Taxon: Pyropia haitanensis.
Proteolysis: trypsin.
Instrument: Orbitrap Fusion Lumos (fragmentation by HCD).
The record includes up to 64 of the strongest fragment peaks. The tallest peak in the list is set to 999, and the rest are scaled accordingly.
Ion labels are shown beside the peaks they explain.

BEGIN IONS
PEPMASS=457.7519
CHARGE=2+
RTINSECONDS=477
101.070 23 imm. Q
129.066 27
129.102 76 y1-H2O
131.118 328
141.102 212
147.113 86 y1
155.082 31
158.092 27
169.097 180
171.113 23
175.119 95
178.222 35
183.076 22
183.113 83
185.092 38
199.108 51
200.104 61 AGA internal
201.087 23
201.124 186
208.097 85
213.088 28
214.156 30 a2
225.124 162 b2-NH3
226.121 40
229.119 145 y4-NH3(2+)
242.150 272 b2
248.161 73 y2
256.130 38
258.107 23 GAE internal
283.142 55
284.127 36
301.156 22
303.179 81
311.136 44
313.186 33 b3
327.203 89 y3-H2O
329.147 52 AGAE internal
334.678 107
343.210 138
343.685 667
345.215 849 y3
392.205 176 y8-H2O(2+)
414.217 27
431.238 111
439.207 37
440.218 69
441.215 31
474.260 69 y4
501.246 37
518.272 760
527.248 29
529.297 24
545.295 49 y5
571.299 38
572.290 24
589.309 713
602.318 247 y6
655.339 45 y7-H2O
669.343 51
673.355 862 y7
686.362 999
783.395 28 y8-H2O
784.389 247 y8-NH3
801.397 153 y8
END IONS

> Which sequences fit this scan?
{"LQAGAEPTK": "99%"}

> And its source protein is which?
Uncharacterized protein (I4F81_006538, A0ACC3C123, Pyropia yezoensis), residues 42 to 50.

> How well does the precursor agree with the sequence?
The expected m/z is 457.7507, making the error +2.6 ppm.